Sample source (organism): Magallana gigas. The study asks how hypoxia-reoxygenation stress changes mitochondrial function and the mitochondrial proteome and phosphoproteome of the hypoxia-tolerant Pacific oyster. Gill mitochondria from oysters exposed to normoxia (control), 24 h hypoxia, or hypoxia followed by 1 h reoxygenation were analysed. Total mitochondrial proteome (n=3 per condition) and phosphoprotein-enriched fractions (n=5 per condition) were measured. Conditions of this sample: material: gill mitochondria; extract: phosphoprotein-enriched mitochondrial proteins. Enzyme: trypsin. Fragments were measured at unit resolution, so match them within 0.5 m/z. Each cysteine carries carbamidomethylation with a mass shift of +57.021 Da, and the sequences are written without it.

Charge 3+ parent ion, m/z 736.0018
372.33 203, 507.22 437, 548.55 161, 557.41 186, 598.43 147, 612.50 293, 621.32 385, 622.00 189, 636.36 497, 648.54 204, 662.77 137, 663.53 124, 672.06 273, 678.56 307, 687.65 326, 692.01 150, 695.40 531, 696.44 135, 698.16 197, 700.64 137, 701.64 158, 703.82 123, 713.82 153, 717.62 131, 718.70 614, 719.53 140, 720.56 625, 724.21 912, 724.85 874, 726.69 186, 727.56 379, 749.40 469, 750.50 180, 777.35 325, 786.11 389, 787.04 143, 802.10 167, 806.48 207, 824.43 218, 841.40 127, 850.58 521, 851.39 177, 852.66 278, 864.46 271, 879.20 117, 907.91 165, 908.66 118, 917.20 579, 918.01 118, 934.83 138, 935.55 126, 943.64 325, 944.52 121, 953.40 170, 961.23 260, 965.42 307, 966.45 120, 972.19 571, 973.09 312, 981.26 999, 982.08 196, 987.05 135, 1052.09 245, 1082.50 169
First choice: NMQETLSHATQTDIEGESSK [99%]
PTMs: none
Theoretical neutral mass: 2204.9856 Da
Explained intensity: 37%
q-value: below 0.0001
Species: Magallana gigas
Stretches of unproven order: N1-M2, L6-T10, S19-K20
Ions assigned: 507.22 is y5; 636.36 is y6; 749.40 is y7; 864.46 is y8; 965.42 is y9; 802.10 is y15^2; 852.66 is y16^2; 917.20 is y17^2; 981.26 is y18^2; 557.41 is b10^2; 621.32 is b11^2; 672.06 is b12^2; 786.11 is b14^2; 850.58 is b15^2; 879.20 is b16^2; 943.64 is b17^2; 987.05 is b18^2; 841.40 is b15-18^2; 750.50 is y7 iso1; 966.45 is y9 iso1